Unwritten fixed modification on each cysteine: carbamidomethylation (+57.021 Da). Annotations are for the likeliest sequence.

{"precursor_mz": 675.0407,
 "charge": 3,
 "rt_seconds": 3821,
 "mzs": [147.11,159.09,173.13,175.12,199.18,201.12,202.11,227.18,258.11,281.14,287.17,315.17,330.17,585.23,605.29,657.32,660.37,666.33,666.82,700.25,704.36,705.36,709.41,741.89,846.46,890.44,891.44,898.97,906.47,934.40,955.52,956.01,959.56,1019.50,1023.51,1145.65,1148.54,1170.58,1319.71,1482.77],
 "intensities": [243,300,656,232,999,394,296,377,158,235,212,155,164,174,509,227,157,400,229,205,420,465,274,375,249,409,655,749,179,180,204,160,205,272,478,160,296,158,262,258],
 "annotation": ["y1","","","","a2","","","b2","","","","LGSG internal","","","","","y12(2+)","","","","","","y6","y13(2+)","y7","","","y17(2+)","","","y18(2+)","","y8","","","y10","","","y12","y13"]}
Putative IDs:
  ILGSGIYSSSVLHGMVFKK [secure]
PTMs: none
Molecular formula: C93H151N23O25S
Precursor mass error: +1.5 ppm
Explained intensity: 37%
Cleavages seen: 9 of 18
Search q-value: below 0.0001
Organism: Mus musculus
Precursor neutral mass: 2022.100 Da
Residues the ladder does not order: G3-I6, S10-V11, G14-K18
Likely co-fragmented peptide: SLEQWVTEEAR [z=2] - 175.12 y1, 201.12 b2, 330.17 b3, 605.29 y5, 704.36 y6, 890.44 y7

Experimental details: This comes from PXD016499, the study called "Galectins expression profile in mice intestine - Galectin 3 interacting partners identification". The biological source of the sample is Mus musculus. Jejunum enterocyte lysates (Triton X-100/NP40); lactose-agarose pull-down with on-bead trypsin/LysC digestion, or Gal3-His Ni-NTA pull-down, SDS-PAGE band, in-gel digestion, StageTip desalting; nanoLC-MS/MS on Q Exactive HF-X or Orbitrap Fusion. Sample details: strain: C57BL/6; material: jejunum enterocytes. The enzyme used for digestion was trypsin. Ions fragmented via HCD.